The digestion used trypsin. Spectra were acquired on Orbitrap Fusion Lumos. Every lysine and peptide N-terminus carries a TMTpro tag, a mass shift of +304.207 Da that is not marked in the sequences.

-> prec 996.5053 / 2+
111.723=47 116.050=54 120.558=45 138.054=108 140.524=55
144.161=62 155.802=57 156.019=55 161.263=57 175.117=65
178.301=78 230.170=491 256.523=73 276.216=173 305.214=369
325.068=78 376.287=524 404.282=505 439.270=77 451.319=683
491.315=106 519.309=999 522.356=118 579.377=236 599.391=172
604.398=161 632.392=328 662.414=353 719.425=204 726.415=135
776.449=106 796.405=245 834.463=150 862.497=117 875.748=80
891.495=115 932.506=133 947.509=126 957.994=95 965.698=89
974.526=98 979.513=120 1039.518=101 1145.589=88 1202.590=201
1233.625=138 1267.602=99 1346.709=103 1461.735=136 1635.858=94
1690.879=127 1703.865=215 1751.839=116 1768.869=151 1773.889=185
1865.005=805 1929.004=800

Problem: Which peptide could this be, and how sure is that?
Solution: {"VDISGNGM(ox)GDM(ox)GAK": 0.99}

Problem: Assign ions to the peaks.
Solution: 305.21 -> whole tag, 376.29 -> a1, 404.28 -> b1, 451.32 -> y1, 491.32 -> a2, 519.31 -> b2, 522.36 -> y2, 579.38 -> y3, 604.40 -> a3, 632.39 -> b3, 662.41 -> y4-CH4SO, 719.43 -> b4, 726.42 -> y4, 776.45 -> b5, 834.46 -> y6-CH4SO, 947.51 -> b7, 1202.59 -> b10-CH4SO

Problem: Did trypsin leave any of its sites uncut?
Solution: It has none.

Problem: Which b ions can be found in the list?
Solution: b1, b2, b3, b4, b5 and b7.

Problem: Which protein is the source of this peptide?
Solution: F-actin-uncapping protein LRRC16A (Carmil1, Q6EDY6), residues 580 to 593.

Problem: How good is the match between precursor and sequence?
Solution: Error in ppm: +0.6 (calculated m/z 996.5047).